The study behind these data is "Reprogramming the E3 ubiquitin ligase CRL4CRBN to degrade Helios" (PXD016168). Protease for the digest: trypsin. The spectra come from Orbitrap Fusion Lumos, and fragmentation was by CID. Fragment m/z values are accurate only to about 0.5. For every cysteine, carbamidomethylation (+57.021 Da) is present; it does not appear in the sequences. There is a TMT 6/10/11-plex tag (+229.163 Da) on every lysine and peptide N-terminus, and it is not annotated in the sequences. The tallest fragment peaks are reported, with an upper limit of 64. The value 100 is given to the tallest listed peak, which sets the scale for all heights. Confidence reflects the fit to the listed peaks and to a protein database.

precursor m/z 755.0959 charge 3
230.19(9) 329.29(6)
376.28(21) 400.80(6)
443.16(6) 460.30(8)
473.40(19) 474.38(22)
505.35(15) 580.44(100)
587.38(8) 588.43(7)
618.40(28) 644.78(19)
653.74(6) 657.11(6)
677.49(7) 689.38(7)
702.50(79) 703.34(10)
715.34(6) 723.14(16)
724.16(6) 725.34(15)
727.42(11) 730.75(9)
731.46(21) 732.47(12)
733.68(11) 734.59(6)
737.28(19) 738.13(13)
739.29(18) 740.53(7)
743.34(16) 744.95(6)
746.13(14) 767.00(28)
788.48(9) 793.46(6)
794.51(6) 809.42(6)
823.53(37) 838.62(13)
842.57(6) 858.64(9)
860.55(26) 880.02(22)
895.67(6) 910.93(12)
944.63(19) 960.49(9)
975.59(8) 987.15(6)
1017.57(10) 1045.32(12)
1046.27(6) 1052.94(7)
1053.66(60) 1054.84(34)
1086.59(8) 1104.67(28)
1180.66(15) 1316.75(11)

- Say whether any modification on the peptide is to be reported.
  No, none.

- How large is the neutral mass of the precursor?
  It is 2262.266 Da, since (m/z − 1.00728) × 3 gives that value.

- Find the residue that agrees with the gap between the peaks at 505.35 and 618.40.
  The residue mass of leucine or isoleucine (L/I) is 113.08, which matches the gap of 113.05.

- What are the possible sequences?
  NVKFPDEDEILEK
Assignment confidence: 99%
Not ruled out: none close

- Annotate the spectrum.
  376.28 = y1, 400.80 = b3(2+), 443.16 = b2, 474.38 = b4(2+), 505.35 = y2, 580.44 = b6(2+), 618.40 = y3, 644.78 = b7(2+), 702.50 = b8(2+), 731.46 = y4, 767.00 = b9(2+), 823.53 = b10(2+), 842.57 = y5-H2O, 860.55 = y5, 880.02 = b11(2+), 910.93 = y11(2+), 944.63 = b12(2+), 960.49 = y12(2+), 975.59 = y6, 1086.59 = y7-H2O, 1104.67 = y7, 1316.75 = y9

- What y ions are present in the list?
  y1, y2, y3, y4, y5, y6, y7, y9, y11 and y12.

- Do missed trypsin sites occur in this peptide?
  n = 1; after K3.

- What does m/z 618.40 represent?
  Peak at m/z 618.40, assigned y3: the last 3 residues (LEK), charge 1+.